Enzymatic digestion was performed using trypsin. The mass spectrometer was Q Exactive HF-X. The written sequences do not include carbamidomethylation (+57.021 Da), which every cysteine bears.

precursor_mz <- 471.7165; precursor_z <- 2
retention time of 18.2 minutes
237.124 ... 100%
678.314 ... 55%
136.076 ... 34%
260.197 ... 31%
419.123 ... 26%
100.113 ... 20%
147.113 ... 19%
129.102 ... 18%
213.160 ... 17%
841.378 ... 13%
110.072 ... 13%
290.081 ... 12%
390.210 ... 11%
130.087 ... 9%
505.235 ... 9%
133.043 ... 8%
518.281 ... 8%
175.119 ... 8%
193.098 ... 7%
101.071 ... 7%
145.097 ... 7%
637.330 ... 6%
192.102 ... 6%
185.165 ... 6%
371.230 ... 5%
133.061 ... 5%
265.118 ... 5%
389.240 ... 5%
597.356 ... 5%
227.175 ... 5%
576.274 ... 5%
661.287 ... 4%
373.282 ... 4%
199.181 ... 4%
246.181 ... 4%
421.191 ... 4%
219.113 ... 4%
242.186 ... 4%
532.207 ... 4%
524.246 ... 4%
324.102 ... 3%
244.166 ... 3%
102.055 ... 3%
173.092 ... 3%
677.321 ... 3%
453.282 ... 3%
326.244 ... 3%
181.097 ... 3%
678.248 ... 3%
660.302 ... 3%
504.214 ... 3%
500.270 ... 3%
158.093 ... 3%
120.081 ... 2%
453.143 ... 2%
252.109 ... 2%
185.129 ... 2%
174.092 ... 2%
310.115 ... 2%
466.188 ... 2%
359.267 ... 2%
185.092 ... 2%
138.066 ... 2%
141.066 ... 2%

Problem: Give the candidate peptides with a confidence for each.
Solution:
- TYCEELK [0.99]

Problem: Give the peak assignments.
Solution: y1 +K (147.11), y2 +L (260.20), y3 +E (389.24), y4 +E (518.28), y5 +C (678.31), y6 +Y (841.38), y6²⁺ (421.19), b2 +TY (265.12), y1-H2O (129.10), y1-NH3 (130.09), y2-H2O (242.19), y3-H2O (371.23), y4-H2O (500.27), y5-H2O (660.30), y5-NH3 (661.29), a2 (237.12), internal-CE (290.08), internal-YC (324.10), internal-CEE (419.12), internal-YCE (453.14), internal-CEEL (532.21), imm. E (102.06), imm. C(cam) (133.04), imm. Y (136.08)

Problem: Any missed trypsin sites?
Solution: None.

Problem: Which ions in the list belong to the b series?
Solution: b2.

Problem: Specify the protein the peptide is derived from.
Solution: Immunogenic protein MPT64 (mpt64, P9WIN9, Mycobacterium tuberculosis), residues 27 to 33.

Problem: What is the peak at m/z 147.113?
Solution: mz=147.113; ion=y1; description=the last residue (K), charge 1+